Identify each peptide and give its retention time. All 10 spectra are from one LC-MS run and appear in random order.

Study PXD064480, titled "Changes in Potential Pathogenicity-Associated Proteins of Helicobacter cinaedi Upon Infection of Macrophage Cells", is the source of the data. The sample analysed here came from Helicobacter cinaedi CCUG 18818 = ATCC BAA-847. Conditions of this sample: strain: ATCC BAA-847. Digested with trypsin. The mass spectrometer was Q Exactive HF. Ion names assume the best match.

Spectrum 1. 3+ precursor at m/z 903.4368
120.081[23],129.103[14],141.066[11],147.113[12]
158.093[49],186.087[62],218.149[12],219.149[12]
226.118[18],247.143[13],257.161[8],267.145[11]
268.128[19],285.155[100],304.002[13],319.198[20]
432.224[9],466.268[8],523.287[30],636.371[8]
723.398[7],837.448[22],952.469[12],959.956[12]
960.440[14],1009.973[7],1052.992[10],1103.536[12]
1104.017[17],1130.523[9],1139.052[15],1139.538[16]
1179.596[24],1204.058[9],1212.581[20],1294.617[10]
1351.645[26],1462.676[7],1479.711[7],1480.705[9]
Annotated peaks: {"y1 +K": 147.113, "y2 +A": 218.149, "y3 +T": 319.198, "y4 +F": 466.268, "y5 +G": 523.287, "y6 +L": 636.371, "y7 +S": 723.398, "y8 +N": 837.448, "y9 +D": 952.469, "y11 +NI": 1179.596, "y12 +N[+0.9840]": 1294.617, "y13 +G": 1351.645, "y14 +Q": 1479.711, "y18++": 959.956, "y20++ +SV": 1052.992, "y21++ +T": 1103.536, "y22++ +A": 1139.052, "y23++ +F": 1212.581, "b2 +NA": 186.087, "b3 +V": 285.155, "b4 +F": 432.224, "y1-H2O": 129.103, "y14-NH3": 1462.676, "y22-NH3++": 1130.523, "y23-NH3++": 1204.058, "b3-H2O": 267.145, "b3-NH3": 268.128, "a2": 158.093, "a3": 257.161, "internal-VF-CO": 219.149, "internal-VF": 247.143, "imm. F": 120.081, "y14 iso1": 1480.705}
Peptide call: NAVFATSVSNTHQGN[+0.9840]NIDNSLGFTAK [fairly confident]; alternatively NAVFATSVSNTHQGNN[+0.9840]IDNSLGFTAK [doubtful]
Same sequence; the site is what is uncertain.
Recorded at 91.4 min

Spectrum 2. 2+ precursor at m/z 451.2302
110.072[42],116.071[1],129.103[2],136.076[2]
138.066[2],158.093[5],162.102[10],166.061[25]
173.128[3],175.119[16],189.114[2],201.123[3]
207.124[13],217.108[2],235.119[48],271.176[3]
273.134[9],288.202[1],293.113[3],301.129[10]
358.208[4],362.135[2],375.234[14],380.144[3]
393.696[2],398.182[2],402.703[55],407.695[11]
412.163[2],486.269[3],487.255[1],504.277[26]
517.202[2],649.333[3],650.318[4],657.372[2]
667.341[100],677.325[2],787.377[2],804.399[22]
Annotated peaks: {"y1 +R": 175.119, "y2 +I": 288.202, "y3 +S": 375.234, "y4 +E": 504.277, "y5 +Y": 667.341, "y6 +H": 804.399, "y6++": 402.703, "b2 +PH": 235.119, "b3 +Y": 398.182, "y1-NH3": 158.093, "y2-NH3": 271.176, "y3-NH3": 358.208, "y4-H2O": 486.269, "y4-NH3": 487.255, "y5-H2O": 649.333, "y5-NH3": 650.318, "y6-NH3": 787.377, "y6-H2O++": 393.696, "b2-H2O": 217.108, "a2": 207.124, "internal-SI-CO": 173.128, "internal-SI": 201.123, "internal-HY-CO": 273.134, "internal-YE": 293.113, "internal-HY": 301.129, "internal-YES-H2O": 362.135, "internal-YES": 380.144, "internal-HYES": 517.202, "imm. H": 110.072, "imm. Y": 136.076}
Peptide call: PHYESIR [confident]
Recorded at 50.5 min

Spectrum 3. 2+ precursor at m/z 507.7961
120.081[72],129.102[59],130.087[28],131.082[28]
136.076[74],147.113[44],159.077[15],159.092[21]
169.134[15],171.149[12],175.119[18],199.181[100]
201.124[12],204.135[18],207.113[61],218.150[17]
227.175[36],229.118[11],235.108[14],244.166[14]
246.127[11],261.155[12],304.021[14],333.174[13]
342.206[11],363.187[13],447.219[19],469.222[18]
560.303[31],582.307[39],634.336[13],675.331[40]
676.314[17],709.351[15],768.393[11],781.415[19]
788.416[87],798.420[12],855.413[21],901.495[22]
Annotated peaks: {"y1 +K": 147.113, "y2 +A": 218.150, "y3 +N[+0.9840]": 333.174, "y4 +N": 447.219, "y5 +L": 560.303, "y6 +D": 675.331, "y7 +L": 788.416, "y8 +L": 901.495, "b2 +IL": 227.175, "y1-H2O": 129.102, "y1-NH3": 130.087, "y2-NH3": 201.124, "a2": 199.181, "internal-LD": 229.118}
Peptide call: ILLDLNN[+0.9840]AK [fairly confident]; alternatively ILLDLN[+0.9840]NAK [doubtful]
Same sequence; the site is what is uncertain.
Recorded at 81.4 min

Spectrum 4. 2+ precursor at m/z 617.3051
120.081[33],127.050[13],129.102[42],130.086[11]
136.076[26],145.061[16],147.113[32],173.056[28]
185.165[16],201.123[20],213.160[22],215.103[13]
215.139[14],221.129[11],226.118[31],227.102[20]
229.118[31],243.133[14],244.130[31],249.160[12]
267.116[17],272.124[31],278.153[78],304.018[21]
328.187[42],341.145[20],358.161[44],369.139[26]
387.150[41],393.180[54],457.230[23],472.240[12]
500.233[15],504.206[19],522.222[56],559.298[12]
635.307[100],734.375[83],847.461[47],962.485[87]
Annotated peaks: {"y1 +K": 147.113, "y2 +M": 278.153, "y3 +D": 393.180, "y4 +E": 522.222, "y5 +I": 635.307, "y6 +V": 734.375, "y7 +L": 847.461, "y8 +D": 962.485, "b2 +N[+0.9840]G": 173.056, "b3 +V": 272.124, "b4 +D": 387.150, "b5 +L": 500.233, "y1-H2O": 129.102, "y1-NH3": 130.086, "b4-H2O": 369.139, "a2": 145.061, "a3": 244.130, "a5": 472.240, "internal-LV-CO": 185.165, "internal-DL-CO": 201.123, "internal-LV": 213.160, "internal-VD": 215.103, "internal-IE-CO": 215.139, "internal-DL": 229.118, "internal-IE": 243.133, "internal-VDL": 328.187, "internal-IED": 358.161, "internal-VIED": 457.230}
Peptide call: N[+0.9840]GVDLVIEDMK [confident]
Recorded at 112.6 min

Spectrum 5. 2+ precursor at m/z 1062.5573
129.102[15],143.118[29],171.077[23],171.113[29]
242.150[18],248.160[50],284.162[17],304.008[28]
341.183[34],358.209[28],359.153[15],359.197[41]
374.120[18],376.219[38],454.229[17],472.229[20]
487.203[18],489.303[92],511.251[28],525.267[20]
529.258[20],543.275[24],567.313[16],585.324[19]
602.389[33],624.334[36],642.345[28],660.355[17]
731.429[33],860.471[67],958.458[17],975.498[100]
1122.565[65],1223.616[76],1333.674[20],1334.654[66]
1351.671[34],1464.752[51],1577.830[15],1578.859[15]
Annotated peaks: {"y2 +TK": 248.160, "y3 +Q": 376.219, "y4 +L": 489.303, "y5 +I": 602.389, "y6 +E": 731.429, "y7 +E": 860.471, "y8 +N[+0.9840]": 975.498, "y9 +F": 1122.565, "y10 +T": 1223.616, "y11 +Q": 1351.671, "y12 +L": 1464.752, "y13 +L": 1577.830, "b2 +AV": 171.113, "b7": 660.355, "y1-H2O": 129.102, "y3-H2O": 358.209, "y11-NH3": 1334.654, "b4-H2O": 341.183, "b6-H2O": 529.258, "b7-H2O": 642.345, "a2": 143.118, "internal-LQ": 242.150, "internal-N[+0.9840]EE": 374.120, "internal-N[+0.9840]EEI": 487.203}
Peptide call: AVSTSTLLQTFN[+0.9840]EEILQTK [confident]
Recorded at 116.6 min

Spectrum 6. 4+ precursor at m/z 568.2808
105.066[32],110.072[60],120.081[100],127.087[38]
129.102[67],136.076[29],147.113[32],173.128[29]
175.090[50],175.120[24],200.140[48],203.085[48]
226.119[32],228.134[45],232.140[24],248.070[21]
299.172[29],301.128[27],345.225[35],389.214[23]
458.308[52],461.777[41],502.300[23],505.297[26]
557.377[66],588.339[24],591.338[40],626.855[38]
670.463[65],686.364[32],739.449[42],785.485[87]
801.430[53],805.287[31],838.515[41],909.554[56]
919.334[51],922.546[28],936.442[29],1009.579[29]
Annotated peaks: {"y1 +R": 175.120, "y2 +G": 232.140, "y3 +L": 345.225, "y4 +I": 458.308, "y5 +V": 557.377, "y6 +I": 670.463, "y7 +N[+0.9840]": 785.485, "y8 +H": 922.546, "y8++": 461.777, "y9 +S": 1009.579, "y9++": 505.297, "y11++ +TA": 591.338, "y12++ +A": 626.855, "b2 +SC[+57.0215]": 248.070, "b6": 805.287, "b7 +N": 919.334, "internal-YH": 301.128, "imm. H": 110.072, "imm. Y": 136.076}
Peptide call: SC[+57.0215]YHQENVATASHN[+0.9840]IVILGR [confident]
Recorded at 70.8 min

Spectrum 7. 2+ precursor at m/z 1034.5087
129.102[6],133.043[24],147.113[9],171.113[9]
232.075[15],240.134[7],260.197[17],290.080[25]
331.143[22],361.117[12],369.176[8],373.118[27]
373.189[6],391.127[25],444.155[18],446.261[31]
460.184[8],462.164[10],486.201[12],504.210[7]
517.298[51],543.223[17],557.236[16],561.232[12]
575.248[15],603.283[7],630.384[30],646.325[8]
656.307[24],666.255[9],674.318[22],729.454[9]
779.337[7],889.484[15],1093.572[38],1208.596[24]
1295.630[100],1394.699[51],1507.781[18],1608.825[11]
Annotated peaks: {"y1 +K": 147.113, "y2 +L": 260.197, "y4 +GE": 446.261, "y5 +A": 517.298, "y6 +I": 630.384, "y7 +V": 729.454, "y8 +C[+57.0215]": 889.484, "y10 +GF": 1093.572, "y11 +N[+0.9840]": 1208.596, "y12 +S": 1295.630, "y13 +V": 1394.699, "y14 +L": 1507.781, "y15 +T": 1608.825, "b2 +VA": 171.113, "b3 +C[+57.0215]": 331.143, "b4 +E": 460.184, "b5 +T": 561.232, "b6 +L": 674.318, "y1-H2O": 129.102, "b5-H2O": 543.223, "b6-H2O": 656.307, "a6": 646.325, "internal-AC[+57.0215]": 232.075, "internal-C[+57.0215]E": 290.080, "internal-AC[+57.0215]E": 361.117, "internal-C[+57.0215]ET-H2O": 373.118, "internal-C[+57.0215]VI": 373.189, "internal-C[+57.0215]ET": 391.127, "internal-AC[+57.0215]ET": 462.164, "internal-C[+57.0215]ETL": 504.210, "imm. C(cam)": 133.043}
Peptide call: VAC[+57.0215]ETLVSN[+0.9840]GFC[+57.0215]VIAGELK [confident]
Recorded at 118.6 min

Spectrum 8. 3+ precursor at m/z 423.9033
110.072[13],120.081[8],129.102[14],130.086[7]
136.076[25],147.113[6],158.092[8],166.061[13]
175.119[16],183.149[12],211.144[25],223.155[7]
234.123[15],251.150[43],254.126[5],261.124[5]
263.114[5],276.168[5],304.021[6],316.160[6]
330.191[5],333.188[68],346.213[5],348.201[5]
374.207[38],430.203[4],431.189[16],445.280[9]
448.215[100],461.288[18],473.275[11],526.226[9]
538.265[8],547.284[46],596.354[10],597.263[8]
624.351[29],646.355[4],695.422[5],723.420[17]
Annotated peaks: {"y1 +R": 175.119, "y2 +T": 276.168, "y3 +G": 333.188, "y4 +N[+0.9840]": 448.215, "y5 +V": 547.284, "y6 +V": 646.355, "b2 +IH": 251.150, "b3 +P": 348.201, "b4 +L": 461.288, "b5 +Y": 624.351, "b6 +V": 723.420, "y1-NH3": 158.092, "y3-NH3": 316.160, "y4-H2O": 430.203, "y4-NH3": 431.189, "b3-H2O": 330.191, "a2": 223.155, "a5": 596.354, "a6": 695.422, "internal-PL-CO": 183.149, "internal-PL": 211.144, "internal-PLY": 374.207, "internal-PLYV": 473.275, "imm. H": 110.072, "imm. Y": 136.076}
Peptide call: IHPLYVVN[+0.9840]GTR [confident]
Recorded at 61.2 min

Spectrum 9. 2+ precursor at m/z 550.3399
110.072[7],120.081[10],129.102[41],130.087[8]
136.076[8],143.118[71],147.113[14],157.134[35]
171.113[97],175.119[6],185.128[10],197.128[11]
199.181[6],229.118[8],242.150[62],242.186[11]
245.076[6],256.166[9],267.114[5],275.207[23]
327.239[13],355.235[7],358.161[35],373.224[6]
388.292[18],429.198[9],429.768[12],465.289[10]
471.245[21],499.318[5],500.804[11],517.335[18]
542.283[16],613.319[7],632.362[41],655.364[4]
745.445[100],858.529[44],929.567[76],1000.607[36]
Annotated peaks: {"y1 +K": 147.113, "y2 +K": 275.207, "y3 +L": 388.292, "y4 +E": 517.335, "y5 +D": 632.362, "y6 +I": 745.445, "y6++": 373.224, "y7 +I": 858.529, "y7++": 429.768, "y8 +A": 929.567, "y8++": 465.289, "y9 +A": 1000.607, "y9++": 500.804, "b2 +VA": 171.113, "b3 +A": 242.150, "b4 +I": 355.235, "y1-H2O": 129.102, "y1-NH3": 130.087, "a2": 143.118, "a4": 327.239, "internal-AI-CO": 157.134, "internal-AI": 185.128, "internal-ID": 229.118, "internal-LK": 242.186, "internal-DE": 245.076, "internal-AAI": 256.166, "internal-IDE": 358.161, "internal-IIDE": 471.245}
Peptide call: VAAIIDELKK [confident]
Recorded at 74.8 min

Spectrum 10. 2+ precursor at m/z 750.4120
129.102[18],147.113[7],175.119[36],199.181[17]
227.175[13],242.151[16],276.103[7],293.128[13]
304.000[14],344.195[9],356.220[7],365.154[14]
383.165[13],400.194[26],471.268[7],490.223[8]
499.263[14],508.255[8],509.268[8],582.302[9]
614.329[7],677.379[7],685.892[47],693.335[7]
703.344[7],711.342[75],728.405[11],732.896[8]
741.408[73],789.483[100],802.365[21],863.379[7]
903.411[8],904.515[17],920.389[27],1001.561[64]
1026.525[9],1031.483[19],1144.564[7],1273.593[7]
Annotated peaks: {"y1 +R": 175.119, "y7": 789.483, "y8 +N[+0.9840]": 904.515, "y9 +P": 1001.561, "y12++ +NRV": 685.892, "b3 +ENR": 400.194, "b4 +V": 499.263, "b6 +PN[+0.9840]": 711.342, "b9 +TTL": 1026.525, "y3-NH3": 344.195, "y12-NH3++": 677.379, "b3-NH3": 383.165, "b6-H2O": 693.335, "a4": 471.268, "precursor-H2O++": 741.408, "internal-LI-CO": 199.181, "internal-LI": 227.175}
Peptide call: ENRVPN[+0.9840]TTLISVR [confident]
Recorded at 69.2 min